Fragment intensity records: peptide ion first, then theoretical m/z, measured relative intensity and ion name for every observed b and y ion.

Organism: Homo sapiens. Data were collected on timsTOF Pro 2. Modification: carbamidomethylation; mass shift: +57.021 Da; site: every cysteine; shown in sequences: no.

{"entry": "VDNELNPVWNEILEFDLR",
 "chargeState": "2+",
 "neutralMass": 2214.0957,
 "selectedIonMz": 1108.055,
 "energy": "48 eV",
 "mz": [403.230, 458.188, 550.298, 571.272, 679.341, 685.315, 792.425, 881.436, 1067.516, 1148.595, 1181.559, 1334.674, 1423.685, 1530.795, 1644.838],
 "relInt": [34, 72, 100, 46, 64, 26, 57, 23, 52, 55, 30, 34, 41, 47, 35],
 "ann": ["y3", "b4", "y4", "b5", "y5", "b6", "y6", "b8", "b9", "y9", "b10", "y10", "b12", "y12", "y13"]}

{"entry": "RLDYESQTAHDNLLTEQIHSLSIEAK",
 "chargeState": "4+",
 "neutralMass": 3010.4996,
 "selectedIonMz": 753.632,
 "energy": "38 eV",
 "mz": [218.150, 385.219, 442.745, 497.235, 547.309, 563.317, 627.838, 658.797, 677.325, 678.362, 715.818, 747.425, 764.357, 772.360, 791.446, 828.902, 848.467, 879.426, 884.484, 892.416, 905.981, 943.948, 993.464, 997.568, 1007.977, 1064.501, 1064.519, 1125.626],
 "relInt": [30, 77, 77, 91, 57, 77, 80, 100, 88, 88, 98, 78, 55, 55, 52, 84, 63, 35, 61, 46, 54, 44, 68, 25, 57, 53, 29, 51],
 "ann": ["y2", "b3", "y8(2+)", "b8(2+)", "y5", "y10(2+)", "y11(2+)", "b11(2+)", "b5", "y12(2+)", "b12(2+)", "y7", "b6", "b13(2+)", "y14(2+)", "b14(2+)", "y15(2+)", "b15(2+)", "y8", "b7", "y16(2+)", "b16(2+)", "b8", "y9", "b17(2+)", "b9", "b18(2+)", "y10"]}

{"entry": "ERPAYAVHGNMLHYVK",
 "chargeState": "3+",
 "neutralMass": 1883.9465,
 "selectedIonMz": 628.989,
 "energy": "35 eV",
 "mz": [286.151, 409.245, 462.738, 481.250, 491.249, 546.303, 548.270, 549.779, 599.313, 613.790, 617.304, 659.388, 670.332, 688.341, 716.364, 738.862, 787.410, 790.428, 800.409, 820.394, 869.928, 961.492, 981.490, 1226.573],
 "relInt": [10, 44, 38, 41, 47, 29, 100, 40, 38, 64, 16, 36, 36, 26, 24, 51, 77, 35, 21, 54, 27, 23, 27, 23],
 "ann": ["b2", "y3", "b8(2+)", "y8(2+)", "b9(2+)", "y4", "b10(2+)", "y9(2+)", "y10(2+)", "b11(2+)", "b5", "y5", "b12(2+)", "b6", "y12(2+)", "b13(2+)", "b7", "y6", "y14(2+)", "b14(2+)", "b15(2+)", "y8", "b9", "b11"]}

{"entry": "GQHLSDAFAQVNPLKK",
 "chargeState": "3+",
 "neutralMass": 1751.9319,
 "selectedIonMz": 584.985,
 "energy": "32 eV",
 "mz": [300.197, 323.146, 349.732, 388.292, 413.761, 428.701, 436.230, 449.279, 464.220, 485.345, 523.262, 528.249, 558.332, 577.783, 599.388, 638.289, 659.362, 698.456, 709.326, 715.904, 784.433, 826.515, 856.395, 897.552, 927.432, 1044.620, 1055.490, 1154.559],
 "relInt": [50, 32, 63, 39, 42, 57, 43, 57, 49, 31, 38, 53, 40, 39, 42, 47, 41, 63, 88, 36, 71, 69, 100, 40, 50, 19, 54, 10],
 "ann": ["y5(2+)", "b3", "y6(2+)", "y3", "y7(2+)", "b8(2+)", "b4", "y8(2+)", "b9(2+)", "y4", "b5", "b10(2+)", "y10(2+)", "b11(2+)", "y5", "b6", "y12(2+)", "y6", "b7", "y13(2+)", "y14(2+)", "y7", "b8", "y8", "b9", "y9", "b10", "b11"]}

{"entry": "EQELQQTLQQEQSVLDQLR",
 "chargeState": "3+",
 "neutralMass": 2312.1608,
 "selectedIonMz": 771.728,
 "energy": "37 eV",
 "mz": [258.108, 288.203, 372.224, 387.151, 416.262, 479.769, 500.235, 531.289, 544.291, 608.320, 628.294, 644.373, 672.349, 728.891, 743.441, 756.352, 779.415, 830.473, 843.444, 857.400, 907.474, 958.532, 964.016, 970.484, 1028.537, 1087.574, 1098.543, 1215.633, 1226.601, 1343.691, 1355.644, 1557.823],
 "relInt": [20, 20, 17, 28, 19, 20, 18, 58, 27, 16, 44, 92, 23, 20, 30, 52, 22, 100, 24, 22, 15, 21, 13, 11, 12, 32, 14, 19, 8, 10, 15, 12],
 "ann": ["b2", "y2", "y6(2+)", "b3", "y3", "y8(2+)", "b4", "y4", "y9(2+)", "y10(2+)", "b5", "y5", "y11(2+)", "y12(2+)", "y6", "b6", "y13(2+)", "y7", "y14(2+)", "b7", "y15(2+)", "y8", "y16(2+)", "b8", "y17(2+)", "y9", "b9", "y10", "b10", "y11", "b11", "y13"]}

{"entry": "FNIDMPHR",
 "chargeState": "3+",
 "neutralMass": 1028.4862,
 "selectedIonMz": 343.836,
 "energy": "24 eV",
 "mz": [262.119, 312.178, 409.231, 490.230, 540.271, 655.298, 768.382],
 "relInt": [95, 92, 88, 6, 92, 100, 39],
 "ann": ["b2", "y2", "y3", "b4", "y4", "y5", "y6"]}

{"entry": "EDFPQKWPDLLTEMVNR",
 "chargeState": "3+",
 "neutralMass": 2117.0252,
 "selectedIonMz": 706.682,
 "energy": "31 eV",
 "mz": [245.077, 388.230, 392.145, 519.271, 594.308, 628.801, 648.313, 685.343, 687.348, 735.867, 745.352, 749.361, 751.395, 800.388, 815.424, 862.445, 863.951, 865.908, 931.431, 975.529, 1143.510, 1187.609, 1256.595],
 "relInt": [90, 57, 85, 47, 55, 63, 100, 57, 6, 80, 76, 79, 15, 69, 74, 57, 70, 6, 47, 30, 40, 65, 37],
 "ann": ["b2", "y3", "b3", "y4", "y10(2+)", "b10(2+)", "y5", "b11(2+)", "y11(2+)", "b12(2+)", "b6", "y6", "y12(2+)", "b13(2+)", "y13(2+)", "y7", "y14(2+)", "b14(2+)", "b7", "y8", "b9", "y10", "b10"]}

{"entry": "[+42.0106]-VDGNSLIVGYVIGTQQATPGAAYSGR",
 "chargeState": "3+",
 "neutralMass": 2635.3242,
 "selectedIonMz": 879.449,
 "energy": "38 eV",
 "mz": [314.135, 879.432, 898.950, 1060.531, 1061.568, 1078.528],
 "relInt": [89, 92, 77, 73, 100, 100],
 "ann": ["b3", "y9", "y18(2+)", "b10", "y21(2+)", "y11"]}

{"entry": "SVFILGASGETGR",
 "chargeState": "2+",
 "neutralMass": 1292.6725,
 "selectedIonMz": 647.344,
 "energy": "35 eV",
 "mz": [334.176, 447.260, 519.252, 560.344, 606.284, 617.366, 677.321, 734.343, 847.427, 960.511, 961.499, 1107.579],
 "relInt": [61, 25, 33, 28, 32, 19, 41, 100, 62, 37, 16, 20],
 "ann": ["b3", "b4", "y5", "b5", "y6", "b6", "y7", "y8", "y9", "y10", "b10", "y11"]}

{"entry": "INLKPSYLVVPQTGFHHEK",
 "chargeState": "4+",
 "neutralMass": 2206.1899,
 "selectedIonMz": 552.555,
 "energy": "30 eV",
 "mz": [408.734, 413.214, 492.238, 540.765, 550.273, 590.299, 639.833, 653.398, 697.342, 754.363, 816.461, 855.411, 929.545, 983.469, 1028.614, 1080.522, 1179.591],
 "relInt": [8, 29, 59, 80, 22, 47, 100, 10, 20, 18, 21, 27, 25, 12, 23, 33, 25],
 "ann": ["b7(2+)", "y3", "y8(2+)", "y9(2+)", "y4", "y10(2+)", "y11(2+)", "b6", "y5", "y6", "b7", "y7", "b8", "y8", "b9", "y9", "y10"]}

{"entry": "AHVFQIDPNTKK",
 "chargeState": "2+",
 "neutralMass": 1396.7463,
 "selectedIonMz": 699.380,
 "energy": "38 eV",
 "mz": [455.240, 587.351, 696.383, 811.410, 943.521, 1022.505, 1090.589, 1189.658],
 "relInt": [88, 100, 60, 33, 83, 32, 91, 22],
 "ann": ["b4", "y5", "b6", "b7", "y8", "b9", "y9", "y10"]}

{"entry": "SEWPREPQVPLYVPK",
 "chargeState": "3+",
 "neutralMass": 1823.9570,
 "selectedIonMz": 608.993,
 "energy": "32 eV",
 "mz": [403.161, 505.738, 585.332, 603.799, 619.381, 711.909, 716.434, 785.358, 804.948, 815.503, 1010.469, 1109.537, 1319.674],
 "relInt": [42, 60, 32, 52, 26, 36, 31, 62, 100, 26, 37, 24, 39],
 "ann": ["b3", "b8(2+)", "y10(2+)", "b10(2+)", "y5", "y12(2+)", "y6", "b6", "y13(2+)", "y7", "b8", "b9", "b11"]}